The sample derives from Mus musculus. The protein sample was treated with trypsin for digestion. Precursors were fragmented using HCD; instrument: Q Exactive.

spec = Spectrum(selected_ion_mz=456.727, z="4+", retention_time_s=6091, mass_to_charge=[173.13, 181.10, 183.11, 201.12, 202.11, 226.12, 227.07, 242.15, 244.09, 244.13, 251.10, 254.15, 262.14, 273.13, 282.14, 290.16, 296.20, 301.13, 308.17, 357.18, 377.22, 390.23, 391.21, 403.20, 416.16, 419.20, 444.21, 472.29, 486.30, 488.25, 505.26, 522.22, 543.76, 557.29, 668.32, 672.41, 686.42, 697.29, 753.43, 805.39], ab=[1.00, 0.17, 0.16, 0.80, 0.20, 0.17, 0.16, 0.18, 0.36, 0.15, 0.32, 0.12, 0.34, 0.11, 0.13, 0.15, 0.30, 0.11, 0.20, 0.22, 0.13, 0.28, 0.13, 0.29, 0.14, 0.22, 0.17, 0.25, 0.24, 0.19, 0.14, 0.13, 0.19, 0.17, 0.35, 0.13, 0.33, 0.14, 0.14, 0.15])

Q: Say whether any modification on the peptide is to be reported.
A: No modifications to list.

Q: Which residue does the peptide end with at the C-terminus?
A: K, lysine.

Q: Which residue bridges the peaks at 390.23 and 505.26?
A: The difference is 115.03, which corresponds to aspartate (D), residue mass 115.03.

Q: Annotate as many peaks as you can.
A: y2 +DK (262.14), y3 +K (390.23), y4 +D (505.26), y5 +Y (668.32), y6 +H (805.39), y6^2+ (403.20), y8^2+ +GL (488.25), b2 +IS (201.12), b5 +LQD (557.29), y2-H2O (244.13), y9-H2O^2+ (543.76), b2-H2O (183.11), b3-H2O (296.20), a2 (173.13), int LQ (242.15), int QD (244.09), int HY-CO (273.13), int HY (301.13), int GLH (308.17), int LQD (357.18), int HYD (416.16), int SLQD (444.21), int YDKD (522.22)

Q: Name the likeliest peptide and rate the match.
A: ISLQDYEGLHYDKDK
Match confidence: 99%

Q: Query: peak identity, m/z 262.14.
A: The peak at m/z 262.14 is assigned to y2, which represents the last 2 residues (DK), charge 1+.